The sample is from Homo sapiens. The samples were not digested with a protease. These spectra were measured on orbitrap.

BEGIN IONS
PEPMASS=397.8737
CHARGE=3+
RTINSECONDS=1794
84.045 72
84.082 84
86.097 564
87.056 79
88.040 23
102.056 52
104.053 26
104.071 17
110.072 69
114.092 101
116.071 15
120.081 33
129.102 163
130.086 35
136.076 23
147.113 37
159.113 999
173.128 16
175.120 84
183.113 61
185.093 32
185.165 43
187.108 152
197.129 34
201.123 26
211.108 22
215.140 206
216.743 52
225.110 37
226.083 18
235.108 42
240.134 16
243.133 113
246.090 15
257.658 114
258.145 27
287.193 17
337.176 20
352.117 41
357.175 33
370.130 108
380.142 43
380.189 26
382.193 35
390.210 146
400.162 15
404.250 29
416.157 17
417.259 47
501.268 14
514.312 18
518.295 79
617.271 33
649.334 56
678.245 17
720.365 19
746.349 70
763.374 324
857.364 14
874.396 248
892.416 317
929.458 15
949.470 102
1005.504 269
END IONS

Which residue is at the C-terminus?
Lysine (K).

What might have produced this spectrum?
SVIENMNKEK (99%)

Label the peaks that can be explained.
84.045: imm. E-H2O | 84.082: imm. K-NH3 | 86.097: imm. L/I | 87.056: imm. N | 102.056: imm. E | 104.053: imm. M | 129.102: y1-H2O | 130.086: y1-NH3 | 147.113: y1 | 159.113: a2 | 187.108: b2 | 215.140: int IE-CO | 243.133: int IE | 246.090: int NM | 258.145: y2-H2O | 357.175: int IEN | 382.193: y6^2 | 404.250: y3 | 501.268: y4-NH3 | 518.295: y4 | 649.334: y5 | 746.349: y6-NH3 | 763.374: y6 | 892.416: y7 | 1005.504: y8

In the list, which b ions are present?
b2.

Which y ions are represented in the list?
y1, y3, y4, y5, y6, y7 and y8.

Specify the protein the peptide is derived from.
Ankycorbin (RAI14, Q9P0K7), residues 585 to 594.

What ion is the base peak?
Ion: a2. m/z: 159.113. Corresponds to the first 2 residues (SV), charge 1+, minus CO.